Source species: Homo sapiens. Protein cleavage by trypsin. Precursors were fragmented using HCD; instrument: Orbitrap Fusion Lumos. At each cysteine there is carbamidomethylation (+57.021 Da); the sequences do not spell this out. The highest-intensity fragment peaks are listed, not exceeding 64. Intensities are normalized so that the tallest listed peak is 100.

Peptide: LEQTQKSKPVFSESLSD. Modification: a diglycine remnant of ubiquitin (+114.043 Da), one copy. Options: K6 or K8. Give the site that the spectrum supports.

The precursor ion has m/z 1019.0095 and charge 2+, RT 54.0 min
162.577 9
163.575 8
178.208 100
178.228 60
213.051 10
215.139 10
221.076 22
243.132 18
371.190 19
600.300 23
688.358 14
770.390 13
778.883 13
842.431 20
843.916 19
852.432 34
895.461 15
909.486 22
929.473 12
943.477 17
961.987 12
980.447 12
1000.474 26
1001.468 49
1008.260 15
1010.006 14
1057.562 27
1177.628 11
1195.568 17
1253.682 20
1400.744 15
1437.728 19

It sits on K6: LEQTQK(+114.04)SKPVFSESLSD. Judged by b(6) at 842.431, b(7) at 929.473 and y(11) at 1195.568, the fit is to K6 and not to K8.

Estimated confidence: 0.99
Annotated peaks: a(2) at 215.139 | y(2) at 221.076 | b(2) at 243.132 | b(3) at 371.190 | b(5) at 600.300 | b(6) at 842.431 | b(14)-17(2+) at 843.916 | b(14)(2+) at 852.432 | b(7) at 929.473 | b(16)-18(2+) at 943.477 | y(9) at 980.447 | precursor-18(2+) at 1010.006 | b(8) at 1057.562 | y(11) at 1195.568 | b(10) at 1253.682 | b(11) at 1400.744 | y(12) at 1437.728